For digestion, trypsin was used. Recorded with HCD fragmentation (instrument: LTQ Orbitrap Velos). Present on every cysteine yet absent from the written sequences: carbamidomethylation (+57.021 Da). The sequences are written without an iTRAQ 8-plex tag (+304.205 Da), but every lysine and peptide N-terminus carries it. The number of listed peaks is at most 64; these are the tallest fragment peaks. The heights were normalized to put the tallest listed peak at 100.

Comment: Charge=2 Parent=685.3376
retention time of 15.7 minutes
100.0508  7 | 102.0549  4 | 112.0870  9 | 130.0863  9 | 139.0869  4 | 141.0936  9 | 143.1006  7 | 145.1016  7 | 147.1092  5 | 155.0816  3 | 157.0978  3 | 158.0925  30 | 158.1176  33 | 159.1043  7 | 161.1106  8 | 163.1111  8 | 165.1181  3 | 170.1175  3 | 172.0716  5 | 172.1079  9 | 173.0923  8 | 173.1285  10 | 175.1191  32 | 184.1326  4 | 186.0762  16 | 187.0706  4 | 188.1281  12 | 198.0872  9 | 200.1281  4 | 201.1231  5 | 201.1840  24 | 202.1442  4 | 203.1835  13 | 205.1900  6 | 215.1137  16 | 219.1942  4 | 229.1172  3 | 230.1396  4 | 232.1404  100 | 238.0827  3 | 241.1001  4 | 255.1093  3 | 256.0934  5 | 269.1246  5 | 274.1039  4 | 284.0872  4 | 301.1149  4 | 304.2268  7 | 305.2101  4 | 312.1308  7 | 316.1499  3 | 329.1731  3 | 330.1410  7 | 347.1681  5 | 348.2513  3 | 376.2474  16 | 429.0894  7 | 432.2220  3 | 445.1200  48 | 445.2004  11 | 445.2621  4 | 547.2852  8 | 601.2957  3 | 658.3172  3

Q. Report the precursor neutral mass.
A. 1368.661 Da, obtained as 2 × (m/z − 1.00728).

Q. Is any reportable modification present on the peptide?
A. Yes, the peptide bears oxidation on M2.

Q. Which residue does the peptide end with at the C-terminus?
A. That is arginine (R).

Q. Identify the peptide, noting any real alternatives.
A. AM(ox)NGESLDGR
How sure: 0.99

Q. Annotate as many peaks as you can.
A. 175.1191: y1 | 232.1404: y2 | 347.1681: y3 | 547.2852: y5 | 376.2474: b1 | 158.0925: y1-NH3 | 215.1137: y2-NH3 | 330.1410: y3-NH3 | 658.3172: y6-H2O | 348.2513: a1 | 256.0934: GES-H2O internal | 274.1039: GES internal | 301.1149: NGE internal | 316.1499: SLD internal | 445.2004: ESLD internal | 102.0549: imm E | 112.0870: imm R-NH3 | 305.2101: cleaved tag

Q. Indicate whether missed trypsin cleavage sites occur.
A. Zero missed sites.